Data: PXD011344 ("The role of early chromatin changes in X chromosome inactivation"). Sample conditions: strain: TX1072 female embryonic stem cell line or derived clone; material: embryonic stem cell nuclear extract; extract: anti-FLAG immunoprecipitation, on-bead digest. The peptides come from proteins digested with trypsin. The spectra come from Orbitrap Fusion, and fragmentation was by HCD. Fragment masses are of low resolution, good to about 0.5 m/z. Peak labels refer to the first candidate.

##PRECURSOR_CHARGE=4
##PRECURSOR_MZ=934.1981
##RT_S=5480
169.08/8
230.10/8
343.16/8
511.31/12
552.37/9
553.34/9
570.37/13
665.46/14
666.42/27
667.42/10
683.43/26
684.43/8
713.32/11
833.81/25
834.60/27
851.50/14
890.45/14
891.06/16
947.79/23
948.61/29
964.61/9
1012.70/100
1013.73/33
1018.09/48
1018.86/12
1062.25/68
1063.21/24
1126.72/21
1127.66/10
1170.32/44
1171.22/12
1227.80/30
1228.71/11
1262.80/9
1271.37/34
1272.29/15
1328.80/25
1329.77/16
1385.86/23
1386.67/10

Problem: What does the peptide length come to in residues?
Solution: Residue count: 33.

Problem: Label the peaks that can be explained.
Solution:
- y15²⁺, 890.45
- y17²⁺ +ED, 1012.70
- y18²⁺ +V, 1062.25
- y19²⁺ +E, 1126.72
- y20²⁺ +S, 1170.32
- y21²⁺ +D, 1227.80
- y22²⁺ +S, 1271.37
- y23²⁺ +D, 1328.80
- y24²⁺ +N, 1385.86
- y27³⁺ +PAL, 1018.09
- b2 +QT, 230.10
- b3 +L, 343.16
- b5 +IN, 570.37
- b6 +I, 683.43
- b9 +PAL, 964.61
- b5-H2O, 552.37
- b6-H2O, 665.46
- b6-NH3, 666.42
- y7 or b8, 851.50
- b12-H2O or y22-NH3²⁺, 1262.80
- b6-NH3 13C, 667.42
- b6 13C, 684.43

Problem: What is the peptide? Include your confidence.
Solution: QTLINIPALNDSDSEVEDISEIESNRSFSPEER (0.99)

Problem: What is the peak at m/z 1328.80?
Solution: m/z 1328.80 is due to y23²⁺, that is, the last 23 residues (DSDSEVEDISEIESNRSFSPEER), charge 2+.